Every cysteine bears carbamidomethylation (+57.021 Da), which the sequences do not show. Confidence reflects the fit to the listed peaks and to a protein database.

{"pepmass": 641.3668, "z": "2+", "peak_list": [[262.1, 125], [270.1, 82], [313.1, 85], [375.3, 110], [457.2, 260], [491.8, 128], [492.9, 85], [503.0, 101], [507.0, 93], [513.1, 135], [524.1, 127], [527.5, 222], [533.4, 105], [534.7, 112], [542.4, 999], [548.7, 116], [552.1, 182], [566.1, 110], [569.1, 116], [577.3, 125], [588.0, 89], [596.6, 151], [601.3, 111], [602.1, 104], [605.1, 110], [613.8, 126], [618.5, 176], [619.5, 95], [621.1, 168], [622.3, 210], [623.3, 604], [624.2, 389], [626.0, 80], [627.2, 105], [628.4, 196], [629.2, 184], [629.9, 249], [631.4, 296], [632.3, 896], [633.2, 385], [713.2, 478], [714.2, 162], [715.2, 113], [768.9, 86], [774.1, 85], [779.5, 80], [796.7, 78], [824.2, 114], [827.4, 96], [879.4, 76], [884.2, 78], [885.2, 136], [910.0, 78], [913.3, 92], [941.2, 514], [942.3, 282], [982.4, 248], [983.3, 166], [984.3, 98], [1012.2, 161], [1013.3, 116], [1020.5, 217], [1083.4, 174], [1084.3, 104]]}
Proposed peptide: VVAAGGNPIQISR
Match probability: 99%
Calculated mass: 1280.7201 Da
Backbone bonds with an ion: 8 of 12
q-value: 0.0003
Protein: RuBisCO large subunit-binding protein subunit beta, chloroplastic (KP509_32G022500, A0A8T2QS04)
Position in protein: 190-202
Protein's organism: Ceratopteris richardii
Neutral mass: 1280.719 Da
Peak labels: 262.1 [y2]; 270.1 [b3]; 313.1 [a4]; 503.0 [y4]; 542.4 [y11(2+)]; 552.1 [b7-NH3]; 569.1 [b7]; 632.3 [parent-H2O(2+)]; 713.2 [y6]; 714.2 [y6 iso1]; 779.5 [b9]; 827.4 [y7]; 879.4 [a10]; 884.2 [y8]; 941.2 [y9]; 942.3 [y9 iso1]; 1012.2 [y10]; 1013.3 [y10 iso1]; 1020.5 [b11]; 1083.4 [y11]; 1084.3 [y11 iso1]

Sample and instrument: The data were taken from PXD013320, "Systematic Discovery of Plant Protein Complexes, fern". Sample source (organism): Ceratopteris richardii. Frozen fronds powdered, extracted in Tris/NaCl/NP40 buffer, fractionated by SEC (BioSep SEC-s4000), SP3 bead digestion with trypsin, C18 desalting, Orbitrap Fusion data-dependent CID, 75 min gradient. Sample details: run type: fraction series; material: frond extract; extract: native extract, size exclusion chromatography. The digestion used trypsin. For these measurements the instrument was Orbitrap Fusion. Low-resolution MS/MS; allow 0.5 m/z on fragment masses.